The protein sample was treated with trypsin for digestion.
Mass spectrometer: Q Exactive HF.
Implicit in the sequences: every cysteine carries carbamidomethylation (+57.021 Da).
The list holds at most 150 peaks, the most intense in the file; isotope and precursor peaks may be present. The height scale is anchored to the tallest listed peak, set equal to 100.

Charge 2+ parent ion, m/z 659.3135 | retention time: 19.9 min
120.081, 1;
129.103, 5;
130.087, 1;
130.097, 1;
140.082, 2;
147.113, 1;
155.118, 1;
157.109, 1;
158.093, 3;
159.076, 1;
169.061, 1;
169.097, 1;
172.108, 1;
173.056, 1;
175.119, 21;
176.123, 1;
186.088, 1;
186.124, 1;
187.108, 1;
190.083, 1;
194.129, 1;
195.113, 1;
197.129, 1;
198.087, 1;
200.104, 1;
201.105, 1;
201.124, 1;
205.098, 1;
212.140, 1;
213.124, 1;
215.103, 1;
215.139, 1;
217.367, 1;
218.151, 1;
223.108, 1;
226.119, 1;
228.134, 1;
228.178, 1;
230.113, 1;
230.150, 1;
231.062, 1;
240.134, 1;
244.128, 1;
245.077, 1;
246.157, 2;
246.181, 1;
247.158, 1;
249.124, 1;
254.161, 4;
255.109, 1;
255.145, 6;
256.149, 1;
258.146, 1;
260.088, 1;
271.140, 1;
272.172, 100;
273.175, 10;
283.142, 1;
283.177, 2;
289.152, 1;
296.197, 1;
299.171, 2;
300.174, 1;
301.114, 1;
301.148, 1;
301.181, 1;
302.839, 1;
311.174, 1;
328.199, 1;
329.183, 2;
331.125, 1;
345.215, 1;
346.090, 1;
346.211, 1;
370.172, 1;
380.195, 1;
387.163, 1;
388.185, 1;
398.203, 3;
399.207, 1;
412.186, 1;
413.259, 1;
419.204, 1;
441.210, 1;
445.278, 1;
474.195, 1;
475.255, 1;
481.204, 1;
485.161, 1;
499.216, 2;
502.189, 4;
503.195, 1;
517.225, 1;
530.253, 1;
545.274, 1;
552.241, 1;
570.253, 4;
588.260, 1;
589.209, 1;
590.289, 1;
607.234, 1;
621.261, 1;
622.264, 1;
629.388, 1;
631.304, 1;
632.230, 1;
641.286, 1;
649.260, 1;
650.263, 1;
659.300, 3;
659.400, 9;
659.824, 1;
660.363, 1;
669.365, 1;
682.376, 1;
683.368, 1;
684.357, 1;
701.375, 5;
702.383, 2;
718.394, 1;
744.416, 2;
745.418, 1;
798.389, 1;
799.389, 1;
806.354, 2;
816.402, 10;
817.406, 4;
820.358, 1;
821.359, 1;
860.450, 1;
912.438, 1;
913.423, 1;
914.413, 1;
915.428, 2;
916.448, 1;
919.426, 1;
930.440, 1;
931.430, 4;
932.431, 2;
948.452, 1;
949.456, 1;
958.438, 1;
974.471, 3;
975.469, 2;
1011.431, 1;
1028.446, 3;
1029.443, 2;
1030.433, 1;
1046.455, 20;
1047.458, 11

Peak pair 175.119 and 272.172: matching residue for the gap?
The two peaks differ by 97.053; this matches proline (P), residue mass 97.053.

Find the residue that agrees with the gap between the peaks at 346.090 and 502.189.
They sit 156.099 apart, and that matches arginine (R) (residue mass 156.101).

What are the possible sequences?
DDDRFPGKDPR (99%)

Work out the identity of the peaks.
120.081 is imm(F), 157.109 is y1-H2O, 158.093 is y1-NH3, 175.119 is y1, 176.123 is y1 isotope, 186.124 is GK internal, 231.062 is b2, 244.128 is KD internal, 254.161 is y2-H2O, 255.145 is y2-NH3, 256.149 is y2-NH3 isotope, 272.172 is y2, 273.175 is y2 isotope, 283.177 is PGK internal, 346.090 is b3, 370.172 is y3-NH3, 387.163 is DDR internal, 398.203 is PGKD internal, 399.207 is PGKD internal isotope, 419.204 is DRF internal, 474.195 is a4, 485.161 is b4-NH3, 502.189 is b4, 503.195 is b4 isotope, 621.261 is a5, 622.264 is a5 isotope, 632.230 is b5-NH3, 649.260 is b5, 650.263 is b5 isotope, 669.365 is y6, 913.423 is b8-H2O, 931.430 is b8, 932.431 is b8 isotope, 1028.446 is b9-H2O, 1029.443 is b9-H2O isotope, 1046.455 is b9, 1047.458 is b9 isotope